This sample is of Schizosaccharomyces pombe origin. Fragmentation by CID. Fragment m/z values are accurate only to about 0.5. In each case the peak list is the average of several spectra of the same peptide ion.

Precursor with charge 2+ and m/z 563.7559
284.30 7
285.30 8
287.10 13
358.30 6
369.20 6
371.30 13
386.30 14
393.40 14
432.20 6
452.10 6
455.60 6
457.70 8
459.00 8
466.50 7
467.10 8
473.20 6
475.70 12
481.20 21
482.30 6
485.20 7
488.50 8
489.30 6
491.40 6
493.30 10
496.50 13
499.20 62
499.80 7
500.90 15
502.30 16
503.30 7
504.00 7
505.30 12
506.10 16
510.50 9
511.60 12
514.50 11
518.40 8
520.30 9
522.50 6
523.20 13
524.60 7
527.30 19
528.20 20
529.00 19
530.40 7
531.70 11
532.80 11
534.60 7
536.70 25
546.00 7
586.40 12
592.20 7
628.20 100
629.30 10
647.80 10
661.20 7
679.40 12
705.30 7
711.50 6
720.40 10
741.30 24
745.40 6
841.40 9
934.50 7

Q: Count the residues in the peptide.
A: 11 residues.

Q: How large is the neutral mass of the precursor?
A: 1125.497 Da, from (m/z − 1.00728) × 2.

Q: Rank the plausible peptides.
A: SAQVLSM[+15.9949]NSSS - 99%

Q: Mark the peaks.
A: y6 at 628.20, b5 at 499.20, y7 at 741.30, b5-H2O at 481.20, b4 at 386.30, b3 at 287.10, y5-H2O at 523.20, b6 at 586.40, y6 M+1 at 629.30, b9 at 934.50, a7 at 705.30, b4-NH3 at 369.20

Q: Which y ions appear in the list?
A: y6 and y7.

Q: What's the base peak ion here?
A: Peak m/z 628.20 -> y6: the last 6 residues (SMNSSS), charge 1+.

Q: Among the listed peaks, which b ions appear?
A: b3, b4, b5, b6 and b9.